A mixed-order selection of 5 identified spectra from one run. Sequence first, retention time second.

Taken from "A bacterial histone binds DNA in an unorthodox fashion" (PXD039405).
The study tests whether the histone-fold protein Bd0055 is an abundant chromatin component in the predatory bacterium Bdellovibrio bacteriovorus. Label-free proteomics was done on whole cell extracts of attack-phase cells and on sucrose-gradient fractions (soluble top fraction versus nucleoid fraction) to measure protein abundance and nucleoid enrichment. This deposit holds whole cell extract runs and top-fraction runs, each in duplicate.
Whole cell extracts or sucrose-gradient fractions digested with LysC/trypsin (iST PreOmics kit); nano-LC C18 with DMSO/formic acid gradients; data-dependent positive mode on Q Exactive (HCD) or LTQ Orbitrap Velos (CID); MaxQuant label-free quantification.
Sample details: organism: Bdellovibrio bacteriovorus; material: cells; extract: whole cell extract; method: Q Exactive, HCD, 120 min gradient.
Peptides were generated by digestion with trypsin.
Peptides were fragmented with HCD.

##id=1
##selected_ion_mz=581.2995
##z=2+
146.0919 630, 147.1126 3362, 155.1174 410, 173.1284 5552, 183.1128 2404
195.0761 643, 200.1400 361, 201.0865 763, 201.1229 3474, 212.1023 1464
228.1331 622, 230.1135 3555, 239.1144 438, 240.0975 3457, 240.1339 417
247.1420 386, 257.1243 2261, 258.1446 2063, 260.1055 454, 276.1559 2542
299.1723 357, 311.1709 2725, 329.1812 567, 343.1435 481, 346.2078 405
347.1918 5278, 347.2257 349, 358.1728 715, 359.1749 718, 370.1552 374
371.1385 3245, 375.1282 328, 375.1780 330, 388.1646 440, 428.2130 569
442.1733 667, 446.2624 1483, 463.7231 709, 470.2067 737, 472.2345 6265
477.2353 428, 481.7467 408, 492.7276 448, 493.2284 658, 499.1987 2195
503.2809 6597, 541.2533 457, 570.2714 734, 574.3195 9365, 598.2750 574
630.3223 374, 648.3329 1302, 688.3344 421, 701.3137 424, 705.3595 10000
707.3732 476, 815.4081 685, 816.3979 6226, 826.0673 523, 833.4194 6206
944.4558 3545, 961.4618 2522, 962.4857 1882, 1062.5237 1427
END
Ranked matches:
1. VTQQMAGVAEK (high, 99%)
Assignments: {"y7": 705.3595, "y6": 574.3195, "y5": 503.2809, "y9-H2O++": 472.2345, "y8-NH3": 816.3979, "y8": 833.4194, "a2": 173.1284, "y3": 347.1918, "internal-TQ": 230.1135, "y9-NH3": 944.4558, "b2": 201.1229, "y1": 147.1126, "b3-H2O": 311.1709, "y2": 276.1559, "b2-H2O": 183.1128, "internal-QQ": 257.1243, "y2-H2O": 258.1446, "y4": 446.2624, "internal-TQ-H2O": 212.1023, "y10": 1062.5237, "internal-AE": 201.0865, "b5-H2O": 570.2714, "internal-MAGV": 359.1749, "internal-TQQ": 358.1728, "b8": 815.4081, "internal-AGV": 228.1331, "b3": 329.1812, "internal-QM": 260.1055, "internal-QQM": 388.1646, "y7-NH3": 688.3344, "internal-AGVA": 299.1723}
RT (min): 46.3

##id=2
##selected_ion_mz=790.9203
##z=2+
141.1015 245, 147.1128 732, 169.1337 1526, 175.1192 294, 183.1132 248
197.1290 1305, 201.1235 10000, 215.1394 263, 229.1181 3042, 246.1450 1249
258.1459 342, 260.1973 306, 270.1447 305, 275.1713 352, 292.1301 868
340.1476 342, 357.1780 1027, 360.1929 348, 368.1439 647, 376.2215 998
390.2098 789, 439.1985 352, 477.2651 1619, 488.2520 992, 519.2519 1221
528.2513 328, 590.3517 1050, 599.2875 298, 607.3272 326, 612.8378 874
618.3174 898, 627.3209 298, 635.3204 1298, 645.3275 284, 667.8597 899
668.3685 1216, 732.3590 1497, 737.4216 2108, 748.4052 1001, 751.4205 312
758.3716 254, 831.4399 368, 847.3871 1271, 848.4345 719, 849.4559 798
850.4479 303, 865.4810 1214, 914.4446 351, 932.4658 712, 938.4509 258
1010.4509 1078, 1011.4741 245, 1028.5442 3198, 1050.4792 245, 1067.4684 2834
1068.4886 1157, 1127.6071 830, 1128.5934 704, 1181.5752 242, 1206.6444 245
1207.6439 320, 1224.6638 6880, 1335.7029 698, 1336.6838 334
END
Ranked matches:
1. DIQPVYQFLTTQK (high, 99%)
Assignments: {"a2": 201.1235, "y10": 1224.6638, "y8": 1028.5442, "b2": 229.1181, "y6": 737.4216, "y4": 477.2651, "internal-PV-CO": 169.1337, "internal-PV": 197.1290, "internal-PVYQF": 635.3204, "y7": 865.4810, "y5": 590.3517, "b3": 357.1780, "internal-PVYQFL": 748.4052, "y3": 376.2215, "internal-QPVY": 488.2520, "y11-H2O++": 667.8597, "y10++": 612.8378, "internal-YQ": 292.1301, "y9": 1127.6071, "y1": 147.1128, "y11-NH3": 1335.7029, "y2": 275.1713, "internal-YQF": 439.1985, "internal-PVY": 360.1929, "b3-NH3": 340.1476, "y2-NH3": 258.1459, "y10-NH3": 1207.6439, "internal-LT": 215.1394, "y10-H2O": 1206.6444}
RT (min): 126.8

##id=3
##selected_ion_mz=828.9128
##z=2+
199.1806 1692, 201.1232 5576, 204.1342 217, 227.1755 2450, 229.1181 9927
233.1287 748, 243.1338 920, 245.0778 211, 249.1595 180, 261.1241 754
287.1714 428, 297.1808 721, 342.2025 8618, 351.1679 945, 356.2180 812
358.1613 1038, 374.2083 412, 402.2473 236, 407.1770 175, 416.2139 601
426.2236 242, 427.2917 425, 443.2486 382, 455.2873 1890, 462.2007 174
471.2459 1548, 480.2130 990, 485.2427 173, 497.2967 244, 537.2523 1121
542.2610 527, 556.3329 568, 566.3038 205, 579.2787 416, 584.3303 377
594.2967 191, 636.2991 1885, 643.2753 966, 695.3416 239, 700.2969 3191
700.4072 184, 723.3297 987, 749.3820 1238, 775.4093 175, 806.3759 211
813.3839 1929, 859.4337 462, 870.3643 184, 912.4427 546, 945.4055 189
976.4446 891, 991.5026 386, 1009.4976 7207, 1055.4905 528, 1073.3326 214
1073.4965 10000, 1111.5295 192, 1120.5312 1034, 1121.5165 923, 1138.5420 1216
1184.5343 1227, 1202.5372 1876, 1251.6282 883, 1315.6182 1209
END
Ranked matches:
1. DILLEPYLGYEM[+15.9949]GK (high, 99%)
Assignments: {"y9": 1073.4965, "b2": 229.1181, "b3": 342.2025, "y9-CH4SO": 1009.4976, "a2": 201.1232, "y6": 700.2969, "internal-IL": 227.1755, "y7": 813.3839, "b4": 455.2873, "y6-CH4SO": 636.2991, "y10": 1202.5372, "internal-IL-CO": 199.1806, "y7-CH4SO": 749.3820, "y10-H2O": 1184.5343, "y10-CH4SO": 1138.5420, "y11": 1315.6182, "y9++": 537.2523, "y4": 480.2130, "internal-PYLGYE": 723.3297, "y5": 643.2753, "y3": 351.1679, "internal-LE": 243.1338, "y8": 976.4446, "y11-CH4SO": 1251.6282, "internal-LLE": 356.2180, "internal-PY": 261.1241, "internal-PY-CO": 233.1287, "y4-CH4SO": 416.2139, "a5": 556.3329, "y8-CH4SO": 912.4427, "y9-H2O": 1055.4905, "y3-CH4SO": 287.1714, "a4": 427.2917, "y5-CH4SO": 579.2787, "internal-PYL": 374.2083, "b5": 584.3303, "y2": 204.1342, "y4-H2O": 462.2007}
RT (min): 129.1

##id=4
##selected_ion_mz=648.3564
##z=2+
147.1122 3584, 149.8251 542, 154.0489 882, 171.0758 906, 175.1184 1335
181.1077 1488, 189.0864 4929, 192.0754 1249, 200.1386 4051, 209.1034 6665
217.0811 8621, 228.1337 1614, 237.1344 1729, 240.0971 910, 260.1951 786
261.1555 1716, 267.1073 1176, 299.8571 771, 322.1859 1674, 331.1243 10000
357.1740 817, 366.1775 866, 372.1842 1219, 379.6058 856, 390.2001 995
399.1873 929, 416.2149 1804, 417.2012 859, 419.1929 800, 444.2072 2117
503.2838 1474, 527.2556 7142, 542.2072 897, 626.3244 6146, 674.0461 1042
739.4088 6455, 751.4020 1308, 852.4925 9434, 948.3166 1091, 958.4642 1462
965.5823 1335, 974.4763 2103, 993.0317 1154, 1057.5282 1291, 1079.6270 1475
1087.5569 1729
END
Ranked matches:
1. SENILIVHENK (fairly high, 90%)
Assignments: {"b3": 331.1243, "y7": 852.4925, "b2": 217.0811, "y4": 527.2556, "y6": 739.4088, "y5": 626.3244, "a2": 189.0864, "internal-NI-CO": 200.1386, "y1": 147.1122, "b4": 444.2072, "a4": 416.2149, "internal-VH": 237.1344, "y2": 261.1555, "internal-NI": 228.1337, "y9": 1079.6270, "y8": 965.5823, "y3-H2O": 372.1842, "internal-HE": 267.1073, "y3": 390.2001, "internal-VHE": 366.1775, "internal-ENI": 357.1740}
RT (min): 59.3

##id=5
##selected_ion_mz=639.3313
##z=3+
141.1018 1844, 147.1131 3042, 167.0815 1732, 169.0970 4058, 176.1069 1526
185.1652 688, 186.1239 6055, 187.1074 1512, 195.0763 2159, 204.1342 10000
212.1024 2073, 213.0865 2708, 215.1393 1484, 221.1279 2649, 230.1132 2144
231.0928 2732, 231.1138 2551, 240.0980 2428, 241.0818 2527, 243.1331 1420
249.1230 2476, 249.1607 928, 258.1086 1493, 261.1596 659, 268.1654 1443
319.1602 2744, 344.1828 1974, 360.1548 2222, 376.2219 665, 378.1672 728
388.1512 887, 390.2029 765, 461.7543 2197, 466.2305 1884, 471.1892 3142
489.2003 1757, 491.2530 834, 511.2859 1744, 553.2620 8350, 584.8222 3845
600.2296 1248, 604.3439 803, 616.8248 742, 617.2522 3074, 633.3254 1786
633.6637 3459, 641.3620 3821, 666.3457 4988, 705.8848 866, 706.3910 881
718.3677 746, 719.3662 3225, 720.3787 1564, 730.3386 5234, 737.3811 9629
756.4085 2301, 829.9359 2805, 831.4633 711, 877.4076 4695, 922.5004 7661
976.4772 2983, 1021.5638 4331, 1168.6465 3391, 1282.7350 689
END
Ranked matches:
1. QEFTELFVK[+57.0215]AISFDGK (fairly high, 90%)
Assignments: {"y2": 204.1342, "y7": 737.3811, "y5": 553.2620, "y8": 922.5004, "y2-H2O": 186.1239, "b6-H2O": 730.3386, "y6": 666.3457, "b7-H2O": 877.4076, "y9": 1021.5638, "y10++": 584.8222, "y11++": 641.3620, "parent-NH3+++": 633.6637, "y10": 1168.6465, "y7-H2O": 719.3662, "b5-H2O": 617.2522, "y1": 147.1131, "b8-H2O": 976.4772, "y14++": 829.9359, "y3": 319.1602, "internal-FT-CO": 221.1279, "internal-FT-H2O": 231.1138, "b2-NH3": 241.0818, "internal-FT": 249.1230, "b2-H2O": 240.0980, "y13++": 756.4085, "internal-EFT-H2O": 360.1548, "y8++": 461.7543, "a2": 230.1132, "internal-TEL": 344.1828, "y4": 466.2305, "parent-H2O+++": 633.3254, "b4-NH3": 489.2003, "y9++": 511.2859, "y2-NH3": 187.1074, "b2": 258.1086, "internal-EL-CO": 215.1393, "internal-EL": 243.1331, "b3-NH3": 388.1512, "y12++ iso1": 706.3910, "y12++": 705.8848, "internal-FTEL": 491.2530, "internal-ELF": 390.2029, "b10-H2O++": 616.8248, "internal-EFT": 378.1672, "internal-LF": 261.1596}
RT (min): 128.6